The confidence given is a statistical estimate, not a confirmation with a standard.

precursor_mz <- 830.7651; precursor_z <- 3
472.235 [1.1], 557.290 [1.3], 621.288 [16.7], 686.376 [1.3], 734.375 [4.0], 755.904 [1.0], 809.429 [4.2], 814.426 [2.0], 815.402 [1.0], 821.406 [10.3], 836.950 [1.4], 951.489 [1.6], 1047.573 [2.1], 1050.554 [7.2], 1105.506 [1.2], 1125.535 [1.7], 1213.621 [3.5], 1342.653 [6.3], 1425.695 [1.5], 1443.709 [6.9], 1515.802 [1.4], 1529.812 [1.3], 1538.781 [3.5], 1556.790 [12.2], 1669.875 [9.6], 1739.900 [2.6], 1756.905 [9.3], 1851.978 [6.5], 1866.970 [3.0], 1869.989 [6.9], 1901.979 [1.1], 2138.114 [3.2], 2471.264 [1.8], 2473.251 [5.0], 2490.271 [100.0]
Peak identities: y5 (621.29), y6 +I (734.38), y7 +S (821.41), y9 +LL (1047.57), b4 (472.24), b6 +TI (686.38), b7 +Q (814.43), b8 +H (951.49), b9 +V (1050.55), b10 +Y (1213.62), b11 +E (1342.65), b12 +T (1443.71), b13 +L (1556.79), b14 +L (1669.88), b15 +S (1756.91), b16 +I (1869.99), y5-CH4SO (557.29), b12-H2O (1425.70), b13-H2O (1538.78), b16-H2O (1851.98), prec-CH4SO^3 (809.43), prec (2490.27)
Peptide call: KLDDTIQHVYETLLSIPETM(ox)K
Certainty: 0.99
Could also be: none
Elemental formula: C110H180N26O37S | Calculated mass: 2489.2723 Da | Precursor mass error: +0.5 ppm | Cleavages seen: 12 of 20 | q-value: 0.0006 | Protein: Sperm-associated antigen 5 (Spag5, Q7TME2) | Organism: Mus musculus | Neutral mass: 2489.273 Da | Residues whose order the peaks leave open: K1-D4, T5-I6, P17-K21

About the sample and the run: Species sampled: Mus musculus. The sample: treatment: proximity-dependent biotinylation of Lima1 interactors; extract: anti-biotin antibody enrichment of biotinylated peptides. The digestion used trypsin. Measured on timsTOF Pro. Multiply charged fragments may be listed at their singly charged m/z, since the data were charge-deconvoluted.